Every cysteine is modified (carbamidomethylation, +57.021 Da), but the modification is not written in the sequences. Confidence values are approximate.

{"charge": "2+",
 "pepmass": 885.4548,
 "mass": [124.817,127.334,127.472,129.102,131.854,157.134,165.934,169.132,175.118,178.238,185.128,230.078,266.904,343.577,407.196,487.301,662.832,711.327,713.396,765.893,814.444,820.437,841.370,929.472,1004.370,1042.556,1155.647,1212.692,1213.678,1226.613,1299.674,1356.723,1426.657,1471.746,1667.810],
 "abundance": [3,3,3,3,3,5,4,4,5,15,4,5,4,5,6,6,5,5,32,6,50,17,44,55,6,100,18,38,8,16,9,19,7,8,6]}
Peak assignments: [(157.134, "a2"), (175.118, "y1"), (185.128, "b2"), (230.078, "internal ND"), (487.301, "y5"), (711.327, "b8-NH3"), (713.396, "y7"), (814.444, "y8"), (929.472, "y9"), (1042.556, "y10"), (1155.647, "y11"), (1356.723, "y14"), (1471.746, "y15")]
What it could be:
- LANDGSGILDTPEVAAAR (99%)
Modified residues: none
Calculated mass: 1768.8955 Da
Mass error: -0.3 ppm
Bonds covered: 10 of 17
Order not shown by the fragments: L1-A2, G5-G7, P12-E13, V14-A17

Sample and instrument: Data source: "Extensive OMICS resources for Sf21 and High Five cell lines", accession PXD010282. Species listed for the study: Spodoptera frugiperda and Trichoplusia ni. Conditions of this sample: strain: High Five; material: cells; extract: tryptic peptides, high pH reversed-phase prefractionated; method: MaxQuant Andromeda peak list, HCD FTMS. Peptides were produced with trypsin as the protease. Multiply charged fragments may be listed at their singly charged m/z, since the data were charge-deconvoluted.